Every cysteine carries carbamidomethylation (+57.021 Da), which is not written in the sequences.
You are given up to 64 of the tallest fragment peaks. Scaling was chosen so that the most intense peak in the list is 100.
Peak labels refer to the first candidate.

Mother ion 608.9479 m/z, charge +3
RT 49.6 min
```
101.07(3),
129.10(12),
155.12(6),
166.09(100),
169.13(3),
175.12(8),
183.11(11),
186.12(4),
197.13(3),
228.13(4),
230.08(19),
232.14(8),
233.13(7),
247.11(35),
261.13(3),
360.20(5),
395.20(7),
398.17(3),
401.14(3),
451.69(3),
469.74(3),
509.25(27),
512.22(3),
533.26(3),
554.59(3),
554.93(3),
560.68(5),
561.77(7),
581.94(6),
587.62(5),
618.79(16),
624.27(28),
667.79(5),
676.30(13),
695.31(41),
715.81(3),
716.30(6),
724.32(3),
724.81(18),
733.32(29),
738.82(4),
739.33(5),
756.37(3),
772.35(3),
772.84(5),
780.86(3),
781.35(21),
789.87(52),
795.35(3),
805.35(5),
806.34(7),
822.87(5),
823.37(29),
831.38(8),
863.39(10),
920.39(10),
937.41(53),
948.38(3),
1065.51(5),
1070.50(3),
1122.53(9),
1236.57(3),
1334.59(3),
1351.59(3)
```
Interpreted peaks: 175.12 (y1 +R); 232.14 (y2 +G); 395.20 (y3 +Y); 509.25 (y4 +N); 624.27 (y5 +D); 695.31 (y6 +A); 823.37 (y7 +Q); 937.41 (y8 +N); 1065.51 (y9 +K); 533.26 (y9^2); 1122.53 (y10 +G); 561.77 (y10^2); 1236.57 (y11 +N); 618.79 (y11^2); 1351.59 (y12 +D); 676.30 (y12^2); 733.32 (y13^2 +N); 789.87 (y14^2 +L); 863.39 (y15^2 +M(ox)); 247.11 (b2 +VM(ox)); 360.20 (b3 +L); 805.35 (y7-H2O); 806.34 (y7-NH3); 920.39 (y8-NH3); 667.79 (y12-NH3^2); 724.32 (y13-H2O^2); 724.81 (y13-NH3^2); 780.86 (y14-H2O^2); 781.35 (y14-NH3^2); 831.38 (y15-CH4SO^2); 183.11 (b2-CH4SO); 587.62 (parent-CH4SO^3); 186.12 (int. GK); 228.13 (int. LN); 233.13 (int. M(ox)L-CO); 261.13 (int. M(ox)L); 401.14 (int. NDNG); 101.07 (Imm-Q)
Best match: VM(ox)LNDNGKNQADNYGR (99%)
Formula: C73H117N25O28S
Error: -0.1 ppm
Matched intensity: 70%
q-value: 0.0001
Protein's organism: Saccharomyces cerevisiae
Precursor neutral mass: 1823.822 Da
Residues the ladder does not order: none

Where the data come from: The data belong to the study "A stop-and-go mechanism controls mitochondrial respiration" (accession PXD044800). The origin of the sample is Saccharomyces cerevisiae. Experimental condition: material: mitochondria. Protease: trypsin. Instrument: Orbitrap Exploris 480.